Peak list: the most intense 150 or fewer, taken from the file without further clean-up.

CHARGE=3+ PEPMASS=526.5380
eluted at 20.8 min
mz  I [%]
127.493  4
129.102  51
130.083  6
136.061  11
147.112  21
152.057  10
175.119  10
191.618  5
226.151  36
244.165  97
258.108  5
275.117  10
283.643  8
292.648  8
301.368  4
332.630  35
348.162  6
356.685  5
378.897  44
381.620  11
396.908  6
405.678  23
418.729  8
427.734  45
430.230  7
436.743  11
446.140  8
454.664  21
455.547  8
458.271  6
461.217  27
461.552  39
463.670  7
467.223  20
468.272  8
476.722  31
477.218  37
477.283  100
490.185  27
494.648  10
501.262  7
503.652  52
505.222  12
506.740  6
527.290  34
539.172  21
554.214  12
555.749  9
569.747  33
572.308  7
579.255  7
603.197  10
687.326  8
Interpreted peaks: 129.10 = y1-H2O; 130.08 = y1-NH3; 147.11 = y1; 191.62 = b3-H3PO4 2+; 244.17 = y2; 258.11 = internal DAA; 275.12 = b4-H3PO4 2+; 332.63 = b5-H3PO4 2+; 381.62 = b5 2+; 430.23 = y4; 446.14 = b6 2+; 454.66 = b7-H3PO4 2+; 490.19 = b8-H3PO4 2+; 494.65 = b7-H2O 2+; 501.26 = y5; 503.65 = b7 2+; 539.17 = b8 2+; 554.21 = b10-H3PO4 2+; 572.31 = y6; 603.20 = b10 2+; 687.33 = y7
Likeliest peptide: RRS[Phospho]S[Phospho]DEDAAGEPK
Estimated probability: 0.99
PTMs: phosphorylation on S3 and phosphorylation on S4
Formula: C55H94N20O30P2
Explained intensity: 41%
Bonds covered: 8 of 12
Source protein: DNA-directed RNA polymerase III subunit RPC3 (POLR3C, Q9BUI4)
Neutral mass: 1576.592 Da

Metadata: Taxonomy: Homo sapiens. The sample: material: cancer cell line. Digest: trypsin. The mass spectrometer was Q Exactive Plus.